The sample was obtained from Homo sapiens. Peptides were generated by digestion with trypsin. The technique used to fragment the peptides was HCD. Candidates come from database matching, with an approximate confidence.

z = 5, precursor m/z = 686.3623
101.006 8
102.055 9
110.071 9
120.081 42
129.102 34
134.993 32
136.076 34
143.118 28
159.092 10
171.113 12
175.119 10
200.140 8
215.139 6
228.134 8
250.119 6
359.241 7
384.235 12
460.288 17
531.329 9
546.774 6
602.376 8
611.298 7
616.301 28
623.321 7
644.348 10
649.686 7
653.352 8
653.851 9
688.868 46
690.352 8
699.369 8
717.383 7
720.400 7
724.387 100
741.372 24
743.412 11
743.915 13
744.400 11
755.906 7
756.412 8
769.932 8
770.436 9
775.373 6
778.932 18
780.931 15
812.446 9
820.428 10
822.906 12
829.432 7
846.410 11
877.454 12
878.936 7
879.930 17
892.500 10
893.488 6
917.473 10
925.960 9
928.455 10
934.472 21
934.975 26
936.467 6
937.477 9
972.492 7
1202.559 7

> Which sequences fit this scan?
AKLQEEIQLKEEAENNLAAFRADVDAATLAR
Match probability: 0.99

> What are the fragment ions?
E immonium at 102.055; F immonium at 120.081; y1 at 175.119; b2 at 200.140; int TL at 215.139; int NL at 228.134; y3 at 359.241; y4 at 460.288; y5 at 531.329; b16³⁺ at 623.321; y12-H2O²⁺ at 644.348; y12²⁺ at 653.352; y12²⁺ isotope at 653.851; y13²⁺ at 688.868; b6 at 699.369; y7 at 717.383; b12²⁺ at 720.400; y14²⁺ at 724.387; b13²⁺ at 755.906; b13²⁺ isotope at 756.412; y15²⁺ at 780.931; b7 at 812.446; b14²⁺ at 820.428; y16-NH3²⁺ at 829.432; b15²⁺ at 877.454; b16-NH3²⁺ at 925.960; b16²⁺ at 934.472; b16²⁺ isotope at 934.975

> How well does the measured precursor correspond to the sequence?
The computed m/z is 686.3621; the error is therefore +0.2 ppm.

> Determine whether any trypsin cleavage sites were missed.
Number missed: 3, directly after K2, K10 and R21.

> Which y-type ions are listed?
y1, y3, y4, y5, y7, y12, y13, y14 and y15.